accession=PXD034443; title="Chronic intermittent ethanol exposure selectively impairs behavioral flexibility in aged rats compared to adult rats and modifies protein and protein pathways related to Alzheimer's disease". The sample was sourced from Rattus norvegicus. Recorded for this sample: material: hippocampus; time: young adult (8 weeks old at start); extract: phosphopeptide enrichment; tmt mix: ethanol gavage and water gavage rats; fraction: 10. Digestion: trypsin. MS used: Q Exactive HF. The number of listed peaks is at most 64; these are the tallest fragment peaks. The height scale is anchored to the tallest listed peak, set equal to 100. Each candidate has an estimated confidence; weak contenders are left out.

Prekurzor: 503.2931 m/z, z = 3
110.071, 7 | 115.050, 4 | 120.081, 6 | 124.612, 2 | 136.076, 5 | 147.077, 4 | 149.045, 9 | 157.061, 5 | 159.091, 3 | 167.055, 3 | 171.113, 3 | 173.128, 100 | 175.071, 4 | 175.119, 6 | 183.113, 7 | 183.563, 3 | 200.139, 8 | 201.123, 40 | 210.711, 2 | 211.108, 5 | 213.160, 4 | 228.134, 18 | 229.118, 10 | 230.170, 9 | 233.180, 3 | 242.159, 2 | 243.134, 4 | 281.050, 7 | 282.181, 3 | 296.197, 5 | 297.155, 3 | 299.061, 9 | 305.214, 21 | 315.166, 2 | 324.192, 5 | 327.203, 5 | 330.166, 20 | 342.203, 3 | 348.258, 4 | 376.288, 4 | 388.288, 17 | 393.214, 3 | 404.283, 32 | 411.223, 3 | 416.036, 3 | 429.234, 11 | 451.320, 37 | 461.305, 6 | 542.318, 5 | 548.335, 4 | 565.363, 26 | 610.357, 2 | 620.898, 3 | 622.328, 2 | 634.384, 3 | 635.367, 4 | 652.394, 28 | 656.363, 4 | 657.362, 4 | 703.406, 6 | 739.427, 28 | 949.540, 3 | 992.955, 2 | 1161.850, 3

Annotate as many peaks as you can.
451.32 -> y1+ +K[TMTpro] | 565.36 -> y2+ +N | 652.39 -> y3+ +S | 739.43 -> y4+ +S | 201.12 -> b2+ +SL | 330.17 -> b3+ +E | 429.23 -> b4+ +V | 542.32 -> b5+ +L | 656.36 -> b6+ +N | 548.34 -> y2-NH3+ | 634.38 -> y3-H2O+ | 635.37 -> y3-NH3+ | 183.11 -> b2-H2O+ | 411.22 -> b4-H2O+ | 173.13 -> a2+ | 147.08 -> internal SS-CO | 157.06 -> internal SS-H2O | 175.07 -> internal SS | 200.14 -> internal LN-CO | 211.11 -> internal EV-H2O | 213.16 -> internal VL | 228.13 -> internal LN | 229.12 -> internal EV | 243.13 -> internal LE | 297.16 -> internal NLS-H2O | 315.17 -> internal NLS | 324.19 -> internal LEV-H2O | 327.20 -> internal VLN | 342.20 -> internal LEV | 305.21 -> cleaved tag

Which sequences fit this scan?
1. SLEVLNLSSNK[TMTpro] (very high, 99%)